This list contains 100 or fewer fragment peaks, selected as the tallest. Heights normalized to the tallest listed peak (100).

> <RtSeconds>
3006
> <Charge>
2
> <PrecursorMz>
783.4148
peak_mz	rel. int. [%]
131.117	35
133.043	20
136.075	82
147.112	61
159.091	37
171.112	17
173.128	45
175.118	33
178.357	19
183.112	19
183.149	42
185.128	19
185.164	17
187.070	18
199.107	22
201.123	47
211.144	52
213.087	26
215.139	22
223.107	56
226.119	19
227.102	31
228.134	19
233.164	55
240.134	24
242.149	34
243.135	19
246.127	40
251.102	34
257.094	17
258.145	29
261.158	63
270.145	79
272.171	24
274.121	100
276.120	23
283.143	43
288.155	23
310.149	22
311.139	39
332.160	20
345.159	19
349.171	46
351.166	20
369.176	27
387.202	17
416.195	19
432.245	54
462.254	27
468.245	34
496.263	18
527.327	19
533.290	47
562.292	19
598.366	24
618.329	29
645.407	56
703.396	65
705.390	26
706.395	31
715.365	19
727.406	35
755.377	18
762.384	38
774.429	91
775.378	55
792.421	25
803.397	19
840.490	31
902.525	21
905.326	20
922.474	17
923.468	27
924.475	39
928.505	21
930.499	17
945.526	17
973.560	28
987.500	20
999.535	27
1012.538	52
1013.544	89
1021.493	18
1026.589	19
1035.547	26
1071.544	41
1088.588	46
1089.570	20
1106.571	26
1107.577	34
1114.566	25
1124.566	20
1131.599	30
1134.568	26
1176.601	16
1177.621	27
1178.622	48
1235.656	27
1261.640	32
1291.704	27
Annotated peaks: -
Sequence: unidentified

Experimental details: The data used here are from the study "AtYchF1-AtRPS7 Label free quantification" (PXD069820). The sample originates from Arabidopsis thaliana. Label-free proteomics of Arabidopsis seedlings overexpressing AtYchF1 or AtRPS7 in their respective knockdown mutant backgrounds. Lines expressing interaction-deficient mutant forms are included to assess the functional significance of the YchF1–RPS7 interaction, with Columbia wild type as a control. Experimental condition: material: whole seedlings; time: 11 days old. Digested with trypsin. How were the spectra acquired? On Orbitrap Fusion Lumos, using HCD.